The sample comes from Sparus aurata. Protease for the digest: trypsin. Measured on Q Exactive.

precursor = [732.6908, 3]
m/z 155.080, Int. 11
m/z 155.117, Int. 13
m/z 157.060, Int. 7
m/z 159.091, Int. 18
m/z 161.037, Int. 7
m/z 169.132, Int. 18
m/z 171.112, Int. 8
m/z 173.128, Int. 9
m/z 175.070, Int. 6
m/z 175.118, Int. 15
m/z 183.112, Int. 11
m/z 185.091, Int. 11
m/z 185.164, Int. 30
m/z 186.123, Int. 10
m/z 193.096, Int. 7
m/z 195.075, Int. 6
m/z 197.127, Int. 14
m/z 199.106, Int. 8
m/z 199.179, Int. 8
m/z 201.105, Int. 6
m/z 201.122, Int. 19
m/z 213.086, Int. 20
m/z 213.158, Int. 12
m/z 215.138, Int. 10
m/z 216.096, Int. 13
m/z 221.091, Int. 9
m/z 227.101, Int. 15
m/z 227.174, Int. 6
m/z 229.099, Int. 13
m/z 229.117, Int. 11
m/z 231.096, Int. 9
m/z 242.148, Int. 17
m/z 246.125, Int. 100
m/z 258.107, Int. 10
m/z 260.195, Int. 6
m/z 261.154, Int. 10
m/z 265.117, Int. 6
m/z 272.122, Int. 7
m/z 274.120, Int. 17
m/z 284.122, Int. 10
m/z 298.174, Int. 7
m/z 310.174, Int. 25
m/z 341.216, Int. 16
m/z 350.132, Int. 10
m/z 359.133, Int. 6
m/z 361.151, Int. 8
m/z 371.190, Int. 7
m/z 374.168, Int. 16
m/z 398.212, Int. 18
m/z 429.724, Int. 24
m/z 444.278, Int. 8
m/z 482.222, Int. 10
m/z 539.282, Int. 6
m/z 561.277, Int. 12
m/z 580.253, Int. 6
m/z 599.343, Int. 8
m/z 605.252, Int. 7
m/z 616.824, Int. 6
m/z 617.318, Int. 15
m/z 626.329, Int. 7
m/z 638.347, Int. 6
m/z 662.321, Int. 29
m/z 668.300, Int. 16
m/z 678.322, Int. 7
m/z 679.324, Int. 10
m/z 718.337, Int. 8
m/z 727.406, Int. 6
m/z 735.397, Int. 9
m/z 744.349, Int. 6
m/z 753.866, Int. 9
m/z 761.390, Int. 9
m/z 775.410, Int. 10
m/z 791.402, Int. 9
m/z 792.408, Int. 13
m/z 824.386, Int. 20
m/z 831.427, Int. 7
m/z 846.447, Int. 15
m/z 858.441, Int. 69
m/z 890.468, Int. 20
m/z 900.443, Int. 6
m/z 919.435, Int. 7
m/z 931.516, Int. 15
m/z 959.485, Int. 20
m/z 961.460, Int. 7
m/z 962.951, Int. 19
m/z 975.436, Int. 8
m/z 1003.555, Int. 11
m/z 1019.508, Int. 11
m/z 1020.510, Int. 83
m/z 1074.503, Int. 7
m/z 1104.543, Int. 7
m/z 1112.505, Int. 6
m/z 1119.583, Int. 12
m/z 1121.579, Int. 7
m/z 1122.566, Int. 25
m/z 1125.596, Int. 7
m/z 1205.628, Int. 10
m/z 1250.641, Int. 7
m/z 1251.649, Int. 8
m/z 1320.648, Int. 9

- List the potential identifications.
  {"SSGPEFLQEVYTPVTYHNK": 0.99}

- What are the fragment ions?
  157.060 b2-H2O; 175.070 b2; 261.154 y2; 398.212 y3; 429.724 y7^2+; 561.277 y4; 605.252 b6; 662.321 y5; 718.337 b7; 761.390 y6; 858.441 y7; 959.485 y8; 975.436 b9; 1074.503 b10; 1104.543 y9-H2O
Apparently also in the isolation window: C[+57.0215]LSTTEWDGKPVGVWGDYK (3+), giving 274.120 b2; 310.174 y2; 361.151 b3; 482.222 y4; 668.300 y5; 824.386 y7; 1020.510 y9; 1205.628 y11; 1320.648 y12